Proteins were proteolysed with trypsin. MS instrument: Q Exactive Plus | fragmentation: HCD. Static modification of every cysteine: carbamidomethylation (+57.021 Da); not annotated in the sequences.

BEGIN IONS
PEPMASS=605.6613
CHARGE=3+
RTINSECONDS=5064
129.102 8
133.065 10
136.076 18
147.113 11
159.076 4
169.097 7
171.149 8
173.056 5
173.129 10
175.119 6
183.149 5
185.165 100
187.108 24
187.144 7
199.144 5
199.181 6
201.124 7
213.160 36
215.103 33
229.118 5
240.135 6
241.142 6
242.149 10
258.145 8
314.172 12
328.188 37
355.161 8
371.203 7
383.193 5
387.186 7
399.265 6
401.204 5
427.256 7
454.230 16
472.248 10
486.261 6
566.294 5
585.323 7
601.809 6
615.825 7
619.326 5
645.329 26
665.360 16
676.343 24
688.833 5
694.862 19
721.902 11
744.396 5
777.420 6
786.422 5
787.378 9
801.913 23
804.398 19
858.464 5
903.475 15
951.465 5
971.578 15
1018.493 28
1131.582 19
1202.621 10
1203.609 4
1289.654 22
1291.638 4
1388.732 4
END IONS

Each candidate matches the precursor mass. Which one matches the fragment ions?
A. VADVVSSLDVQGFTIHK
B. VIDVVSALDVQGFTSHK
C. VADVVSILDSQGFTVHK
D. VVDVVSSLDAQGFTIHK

B, that is, VIDVVSALDVQGFTSHK. b and y ions matched to peaks: 2 for A, 22 for B, 6 for C and 4 for D.

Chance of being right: 99%
Assigned peaks:
ion	m/z
a(2)	185.165
b(3)	328.188
b(2)	213.160
internal DV	215.103
y(9)	1018.493
y(12)(2+)	645.329
y(6)	676.343
internal VS	187.108
y(15)(2+)	801.913
y(12)	1289.654
y(13)(2+)	694.862
y(10)	1131.582
y(7)	804.398
y(8)	903.475
internal DVV	314.172
y(1)	147.113
y(11)	1202.621
y(4)	472.248
y(7)-NH3	787.378
y(1)-H2O	129.102
internal VV-CO	171.149
internal VSA	258.145
y(3)	371.203
b(4)	427.256
internal ID-CO	201.124
internal SALD	387.186
internal VS-H2O	169.097
y(11)(2+)	601.809
internal VSA-H2O	240.135
y(16)(2+)	858.464
y(14)(2+)	744.396
y(10)(2+)	566.294
y(5)	619.326
internal DVVS	401.204
internal VV	199.144
internal ID	229.118
internal SA	159.076
y(13)	1388.732